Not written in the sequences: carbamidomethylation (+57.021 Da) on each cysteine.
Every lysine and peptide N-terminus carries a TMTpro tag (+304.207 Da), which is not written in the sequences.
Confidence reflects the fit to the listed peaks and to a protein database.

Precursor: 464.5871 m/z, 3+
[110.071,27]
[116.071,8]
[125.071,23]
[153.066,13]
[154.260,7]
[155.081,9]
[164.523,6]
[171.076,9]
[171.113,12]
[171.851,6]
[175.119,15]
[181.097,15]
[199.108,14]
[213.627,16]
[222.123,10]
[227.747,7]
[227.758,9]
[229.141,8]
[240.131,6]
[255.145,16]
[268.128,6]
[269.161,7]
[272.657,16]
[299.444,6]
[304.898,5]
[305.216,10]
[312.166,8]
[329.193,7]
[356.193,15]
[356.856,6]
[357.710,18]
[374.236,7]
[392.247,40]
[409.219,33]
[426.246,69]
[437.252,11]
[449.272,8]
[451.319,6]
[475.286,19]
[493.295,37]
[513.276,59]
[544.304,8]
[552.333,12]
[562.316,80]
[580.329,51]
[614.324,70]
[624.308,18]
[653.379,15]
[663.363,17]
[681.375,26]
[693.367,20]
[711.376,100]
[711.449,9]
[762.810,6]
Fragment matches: internal-PG (155.081), internal-TP-CO (171.113), y1 (175.119), internal-TP-H2O (181.097), internal-TP (199.108), y4++ (213.627), y2-NH3 (255.145), tag ion (305.216), y3-NH3 (312.166), y3 (329.193), y7++ (356.193), b1 (392.247), y4-NH3 (409.219), y4 (426.246), b2-H2O (475.286), b2 (493.295), y5 (513.276), a3 (552.333), b3-H2O (562.316), b3 (580.329), y6 (614.324), a4 (653.379), b4-H2O (663.363), b4 (681.375), y7-H2O (693.367), y7 (711.376)
Potential peptides:
- STSTPTSPGPR 0.99
Formula: C52[13C]7H99N15[15N]2O21
Calculated monoisotopic mass: 1390.7377 Da
Precursor error: +1.3 ppm
Matched intensity: 74%
Bond coverage: 9 of 10
Protein: Ataxin-2-like protein (ATXN2L, Q8WWM7)
Residues: 678-688
Taxon: Homo sapiens
Observed mass: 1390.739 Da
Order taken from the database: G9-P10

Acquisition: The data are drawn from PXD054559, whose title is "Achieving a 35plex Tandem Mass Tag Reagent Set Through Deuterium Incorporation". Origin (species): Homo sapiens. The sample: material: cells. Digestion: trypsin. Fragmentation = HCD.